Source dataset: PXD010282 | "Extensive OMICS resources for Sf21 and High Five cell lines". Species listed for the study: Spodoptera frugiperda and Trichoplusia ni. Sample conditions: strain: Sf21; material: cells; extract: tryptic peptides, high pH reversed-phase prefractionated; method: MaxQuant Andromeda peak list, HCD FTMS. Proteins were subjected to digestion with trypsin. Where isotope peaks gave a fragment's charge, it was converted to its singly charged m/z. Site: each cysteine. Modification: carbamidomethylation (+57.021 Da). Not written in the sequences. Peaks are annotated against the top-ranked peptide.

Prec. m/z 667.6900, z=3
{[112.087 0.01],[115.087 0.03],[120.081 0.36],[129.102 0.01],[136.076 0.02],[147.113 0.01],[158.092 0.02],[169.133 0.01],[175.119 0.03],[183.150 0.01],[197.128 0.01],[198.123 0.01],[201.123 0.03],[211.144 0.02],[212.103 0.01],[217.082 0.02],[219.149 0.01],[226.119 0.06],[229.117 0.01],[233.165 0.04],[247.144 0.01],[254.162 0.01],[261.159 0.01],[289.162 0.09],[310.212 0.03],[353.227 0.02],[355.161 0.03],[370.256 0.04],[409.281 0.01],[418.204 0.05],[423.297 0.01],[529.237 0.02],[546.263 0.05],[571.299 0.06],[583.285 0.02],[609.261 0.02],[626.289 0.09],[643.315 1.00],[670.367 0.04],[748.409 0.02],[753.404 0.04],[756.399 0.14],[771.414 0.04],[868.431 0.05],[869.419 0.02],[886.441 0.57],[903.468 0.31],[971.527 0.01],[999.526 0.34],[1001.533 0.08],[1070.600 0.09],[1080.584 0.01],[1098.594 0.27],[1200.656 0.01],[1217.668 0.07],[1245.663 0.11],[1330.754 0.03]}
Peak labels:
175.119	y1 +R
289.162	y3 +GG
418.204	y4 +E
546.263	y5 +Q
643.315	y6 +P
756.399	y7 +L
903.468	y8 +F
254.162	b2 +RP
353.227	b3 +V
571.299	b4 +W[Dioxidation]
670.367	b5 +V
771.414	b6 +T
886.441	b7 +D
999.526	b8 +L
1098.594	b9 +V
1245.663	b10 +F
158.092	y1-17
529.237	y5-17
626.289	y6-17
753.404	b6-18
868.431	b7-18
869.419	b7-17
1080.584	b9-18
971.527	a8
1070.600	a9
1217.668	a10
169.133	internal PV-28
183.150	internal LP-28
197.128	internal PV
198.123	internal PQ-28
201.123	internal VT
211.144	internal LP
217.082	internal TD
219.149	internal VF-28
226.119	internal PQ
229.117	internal DL
233.165	internal FL-28
247.144	internal VF
261.159	internal FL
355.161	internal PQE
112.087	imm(R-17)
120.081	imm(F)
Candidates:
  RPVW[Dioxidation]VTDLVFLPQEGGR (0.90)
Modified residues: dioxidation on W4
Molecular formula: C91H141N25O26
Calculated monoisotopic mass: 2000.0480 Da
Precursor mass error: +0.1 ppm
Bonds covered: 14 of 16
Neutral mass: 2000.048 Da
Order not fixed by the main ion series: R1-P2